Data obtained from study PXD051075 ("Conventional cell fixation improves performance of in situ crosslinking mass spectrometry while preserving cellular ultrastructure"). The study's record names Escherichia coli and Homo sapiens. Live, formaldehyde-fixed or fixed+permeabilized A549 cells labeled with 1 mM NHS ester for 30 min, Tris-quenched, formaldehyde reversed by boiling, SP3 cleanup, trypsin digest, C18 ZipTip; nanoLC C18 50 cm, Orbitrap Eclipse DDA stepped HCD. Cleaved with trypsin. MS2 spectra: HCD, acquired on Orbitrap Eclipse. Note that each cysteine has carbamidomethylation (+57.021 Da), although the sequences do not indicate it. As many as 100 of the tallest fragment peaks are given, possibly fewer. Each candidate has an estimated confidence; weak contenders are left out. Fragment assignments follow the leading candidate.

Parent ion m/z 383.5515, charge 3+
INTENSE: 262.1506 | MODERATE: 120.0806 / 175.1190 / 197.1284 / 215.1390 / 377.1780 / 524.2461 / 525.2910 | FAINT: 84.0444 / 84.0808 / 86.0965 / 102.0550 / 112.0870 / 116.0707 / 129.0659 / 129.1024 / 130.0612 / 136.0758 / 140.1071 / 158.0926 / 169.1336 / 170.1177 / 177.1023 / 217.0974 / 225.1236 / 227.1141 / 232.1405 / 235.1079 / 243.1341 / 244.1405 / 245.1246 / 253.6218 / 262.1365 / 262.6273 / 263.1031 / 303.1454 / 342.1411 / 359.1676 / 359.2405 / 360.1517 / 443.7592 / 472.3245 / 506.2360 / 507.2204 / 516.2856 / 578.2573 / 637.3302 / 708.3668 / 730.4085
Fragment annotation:
175.1190 y1
359.2405 y2
472.3245 y3
730.4085 y5
244.1405 y5^3
443.7592 y6^2
525.2910 y7^2
158.0926 y1-NH3
516.2856 y7-H2O^2
84.0444 E-H2O immonium
86.0965 L/I immonium
102.0550 E immonium
112.0870 R-NH3 immonium
136.0758 Y immonium
Best candidate: VYREELK[Propionyl]R
Match confidence: 0.40
Other contenders: anything else, probability 0.60
Precursor neutral mass: 1147.633 Da